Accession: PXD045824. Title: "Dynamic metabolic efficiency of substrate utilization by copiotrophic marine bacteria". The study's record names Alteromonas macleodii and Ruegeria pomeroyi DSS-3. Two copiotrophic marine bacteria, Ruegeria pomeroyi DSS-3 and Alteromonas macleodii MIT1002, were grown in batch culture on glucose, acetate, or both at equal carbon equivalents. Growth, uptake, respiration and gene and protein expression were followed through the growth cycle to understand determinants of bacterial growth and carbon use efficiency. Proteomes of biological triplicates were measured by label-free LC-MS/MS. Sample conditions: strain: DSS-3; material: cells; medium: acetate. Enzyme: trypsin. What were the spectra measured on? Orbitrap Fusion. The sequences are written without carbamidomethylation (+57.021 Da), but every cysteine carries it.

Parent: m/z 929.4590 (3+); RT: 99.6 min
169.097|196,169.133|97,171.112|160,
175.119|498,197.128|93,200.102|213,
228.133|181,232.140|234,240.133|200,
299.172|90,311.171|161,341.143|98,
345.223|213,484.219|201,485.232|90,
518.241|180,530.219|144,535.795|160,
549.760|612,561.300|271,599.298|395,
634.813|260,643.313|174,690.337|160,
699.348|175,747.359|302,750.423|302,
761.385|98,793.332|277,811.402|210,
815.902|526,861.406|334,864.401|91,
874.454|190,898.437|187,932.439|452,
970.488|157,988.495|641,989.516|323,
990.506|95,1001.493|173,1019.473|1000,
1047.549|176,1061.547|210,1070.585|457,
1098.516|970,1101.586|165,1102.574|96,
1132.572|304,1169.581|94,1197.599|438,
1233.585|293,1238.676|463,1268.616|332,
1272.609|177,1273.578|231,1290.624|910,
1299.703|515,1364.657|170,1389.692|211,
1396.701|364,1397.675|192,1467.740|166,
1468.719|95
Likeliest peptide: AASRPVNDSAEVAQVGTISANGESEIGR selected as M+1
Chance of being right: 0.65
Alternative assignments: AASRPVNDSAEVAQ(+0.98)VGTISANGESEIGR 0.25
From protein: Chaperonin GroEL (groEL, Q5LV15) | Neutral mass: 2785.355 Da (M+1 peak)
Interpreted peaks (top candidate):
- internal PV-28, 169.133
- internal VA, 171.112
- y1, 175.119
- internal PV, 197.128
- internal AQ, 200.102
- internal QV, 228.133
- y2, 232.140
- internal VAQ, 299.172
- internal PVN, 311.171
- y3, 345.223
- b10^2+, 485.232
- b11^2+, 549.760
- y5, 561.300
- b12^2+, 599.298
- b13^2+, 634.813
- y6, 690.337
- y7, 747.359
- b8, 811.402
- y8, 861.406
- b9, 898.437
- y9, 932.439
- y10, 1019.473
- b11, 1098.516
- b13, 1268.616
- y13-18, 1272.609
- y13, 1290.624
- y14, 1389.692